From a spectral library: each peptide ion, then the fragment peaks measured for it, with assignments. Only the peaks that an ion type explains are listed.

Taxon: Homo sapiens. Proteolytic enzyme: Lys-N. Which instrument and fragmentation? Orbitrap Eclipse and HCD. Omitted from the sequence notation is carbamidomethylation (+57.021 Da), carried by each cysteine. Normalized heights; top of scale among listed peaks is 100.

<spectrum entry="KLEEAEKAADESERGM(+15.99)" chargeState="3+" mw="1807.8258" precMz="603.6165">
<mz>242.186 441.240 450.245 531.252 555.248 582.285 595.249 597.619 597.944 655.289 660.298 687.811 700.352 710.802 719.803 724.289 752.332 775.320 784.330 828.443 839.318 846.360 910.356 917.395 981.395</mz>
<y>18 21 28 19 23 39 55 16 42 26 32 16 39 16 27 56 39 65 82 23 100 57 96 52 75</y>
<ion>"b2" "b8-H2O++" "b8++" "y5-CH4SO" "y10++" "precursor-CH4SO+++" "y5" "precursor-H2O+++" "precursor-NH3+++" "y12++" "y6-CH4SO" "y13-CH4SO++" "b6" "y13-H2O++" "y13++" "y6" "y14-CH4SO++" "y14-H2O++" "y14++" "b7" "y7" "y8-CH4SO" "y8" "y9-CH4SO" "y9"</ion>
</spectrum>
Probability correct: 99%